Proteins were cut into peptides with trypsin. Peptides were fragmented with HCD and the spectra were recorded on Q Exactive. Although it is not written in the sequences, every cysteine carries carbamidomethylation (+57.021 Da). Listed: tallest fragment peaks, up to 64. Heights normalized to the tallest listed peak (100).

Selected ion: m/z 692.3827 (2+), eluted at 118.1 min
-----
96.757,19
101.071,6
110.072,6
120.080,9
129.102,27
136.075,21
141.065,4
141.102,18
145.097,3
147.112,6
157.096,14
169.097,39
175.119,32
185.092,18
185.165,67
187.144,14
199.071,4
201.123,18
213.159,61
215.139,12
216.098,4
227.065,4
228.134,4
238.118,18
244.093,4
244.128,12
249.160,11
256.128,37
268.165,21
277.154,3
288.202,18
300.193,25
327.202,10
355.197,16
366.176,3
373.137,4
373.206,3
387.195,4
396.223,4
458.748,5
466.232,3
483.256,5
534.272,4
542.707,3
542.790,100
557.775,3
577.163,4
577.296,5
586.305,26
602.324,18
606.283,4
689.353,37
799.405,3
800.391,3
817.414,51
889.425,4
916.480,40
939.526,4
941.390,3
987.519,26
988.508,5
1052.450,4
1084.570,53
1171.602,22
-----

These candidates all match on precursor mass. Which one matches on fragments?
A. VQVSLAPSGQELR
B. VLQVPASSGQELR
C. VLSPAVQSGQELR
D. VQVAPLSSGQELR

C, VLSPAVQSGQELR. b and y ions matched: 6 for A, 7 for B, 14 for C and 6 for D.

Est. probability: 0.99
Fragment annotation: 175.119 = y1, 288.202 = y2, 602.324 = y5, 689.353 = y6, 817.414 = y7, 916.480 = y8, 458.748 = y8^2, 987.519 = y9, 1084.570 = y10, 542.790 = y10^2, 1171.602 = y11, 586.305 = y11^2, 213.159 = b2, 300.193 = b3, 799.405 = y7-18, 800.391 = y7-17, 534.272 = y10-17^2, 577.296 = y11-18^2, 185.165 = a2, 141.102 = PA-28 internal, 157.096 = SP-28 internal, 169.097 = PA internal, 185.092 = SP internal, 201.123 = LS internal, 216.098 = QS internal, 228.134 = VQ internal, 238.118 = SPA-18 internal, 256.128 = SPA internal, 268.165 = PAV internal, 355.197 = SPAV internal, 396.223 = PAVQ internal, 483.256 = PAVQS internal, 101.071 = immonium Q